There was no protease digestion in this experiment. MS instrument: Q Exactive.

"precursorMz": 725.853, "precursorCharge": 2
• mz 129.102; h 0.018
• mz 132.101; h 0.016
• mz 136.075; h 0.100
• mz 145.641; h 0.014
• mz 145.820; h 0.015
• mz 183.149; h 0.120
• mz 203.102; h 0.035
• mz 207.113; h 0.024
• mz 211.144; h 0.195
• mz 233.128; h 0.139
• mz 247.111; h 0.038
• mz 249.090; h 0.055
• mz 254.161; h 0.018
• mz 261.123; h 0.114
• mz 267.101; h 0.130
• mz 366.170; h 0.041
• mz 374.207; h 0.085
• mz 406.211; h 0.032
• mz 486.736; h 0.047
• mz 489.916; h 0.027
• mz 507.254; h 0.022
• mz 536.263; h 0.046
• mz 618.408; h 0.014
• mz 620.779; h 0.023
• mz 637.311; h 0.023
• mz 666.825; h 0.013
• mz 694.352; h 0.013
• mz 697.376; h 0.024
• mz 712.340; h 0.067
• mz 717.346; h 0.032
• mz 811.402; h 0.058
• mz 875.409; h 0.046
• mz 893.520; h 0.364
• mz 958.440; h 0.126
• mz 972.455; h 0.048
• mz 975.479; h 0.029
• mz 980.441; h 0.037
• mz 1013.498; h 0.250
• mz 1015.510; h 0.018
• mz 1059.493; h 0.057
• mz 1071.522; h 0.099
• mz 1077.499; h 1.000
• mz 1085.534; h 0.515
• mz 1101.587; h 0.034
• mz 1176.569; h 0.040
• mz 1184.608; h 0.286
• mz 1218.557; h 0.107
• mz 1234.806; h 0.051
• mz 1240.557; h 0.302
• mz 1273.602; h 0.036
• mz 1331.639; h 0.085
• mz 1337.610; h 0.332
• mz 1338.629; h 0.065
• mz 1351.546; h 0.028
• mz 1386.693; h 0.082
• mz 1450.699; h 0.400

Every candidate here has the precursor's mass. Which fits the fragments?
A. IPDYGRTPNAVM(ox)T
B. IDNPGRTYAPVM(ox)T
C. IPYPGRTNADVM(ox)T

Answer C: IPYPGRTNADVM(ox)T.

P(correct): 0.99
Assignments:
1077.499	y10
1085.534	b10
1450.699	precursor
1337.610	y12
1240.557	y11
1184.608	b11
1013.498	y10-CH4SO
211.144	b2
233.128	internal PY-CO
267.101	y2
183.149	a2
261.123	internal PY
136.075	immonium Y
374.207	b3
1331.639	b12
1059.493	y10-H2O
249.090	y2-H2O
366.170	y3
1176.569	y11-CH4SO
247.111	internal VM(ox)
980.441	y9
203.102	y2-CH4SO
717.346	precursor-NH3 2+
620.779	y11 2+